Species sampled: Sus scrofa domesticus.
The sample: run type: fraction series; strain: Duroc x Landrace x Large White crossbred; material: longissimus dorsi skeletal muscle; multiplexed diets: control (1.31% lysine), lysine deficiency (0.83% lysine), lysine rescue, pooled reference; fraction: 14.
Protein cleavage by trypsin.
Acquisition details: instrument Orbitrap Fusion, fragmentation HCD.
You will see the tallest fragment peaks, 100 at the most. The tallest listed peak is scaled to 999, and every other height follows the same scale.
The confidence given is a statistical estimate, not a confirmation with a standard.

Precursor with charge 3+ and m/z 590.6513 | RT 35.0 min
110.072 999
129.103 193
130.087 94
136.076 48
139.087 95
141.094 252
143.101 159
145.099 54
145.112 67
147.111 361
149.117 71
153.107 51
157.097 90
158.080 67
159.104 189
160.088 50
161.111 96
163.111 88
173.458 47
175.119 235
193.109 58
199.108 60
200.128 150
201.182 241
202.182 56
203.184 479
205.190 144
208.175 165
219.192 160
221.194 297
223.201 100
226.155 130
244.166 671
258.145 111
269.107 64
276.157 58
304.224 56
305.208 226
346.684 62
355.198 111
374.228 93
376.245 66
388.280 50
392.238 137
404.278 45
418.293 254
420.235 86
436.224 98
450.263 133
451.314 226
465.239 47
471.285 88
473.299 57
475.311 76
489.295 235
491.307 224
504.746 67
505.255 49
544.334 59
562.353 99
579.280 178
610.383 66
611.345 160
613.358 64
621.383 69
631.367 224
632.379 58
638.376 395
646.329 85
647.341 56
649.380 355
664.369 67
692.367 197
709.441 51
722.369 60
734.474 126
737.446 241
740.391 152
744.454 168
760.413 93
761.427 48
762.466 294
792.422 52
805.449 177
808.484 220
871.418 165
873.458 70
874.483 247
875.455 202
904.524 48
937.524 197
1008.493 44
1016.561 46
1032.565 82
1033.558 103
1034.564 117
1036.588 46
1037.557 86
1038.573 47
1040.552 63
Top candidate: [iTRAQ8plex]-LGSSIHMEC[Carbamidomethyl]K[iTRAQ8plex]
Est. probability: 0.99
Also possible: -
Chemical formula: C61[13C]14H128N20[15N]2O22S2
Calculated monoisotopic mass: 1768.9425 Da
Mass error: -5.9 ppm
Matched intensity: 26%
Observed mass: 1768.932 Da
Specificity: one end was not made by the enzyme
Residues whose order the peaks leave open: none
Marked peaks: 110.072: immonium H | 418.293: b1 | 436.224: y4 2+ | 450.263: b6 2+ | 451.314: y1 | 475.311: b2 | 504.746: y5 2+ | 544.334: b3-H2O | 562.353: b3 | 611.345: y2 | 621.383: a4 | 631.367: b4-H2O | 649.380: b4 | 722.369: y3-H2O | 740.391: y3 | 744.454: b5-H2O | 762.466: b5 | 871.418: y4 | 1008.493: y5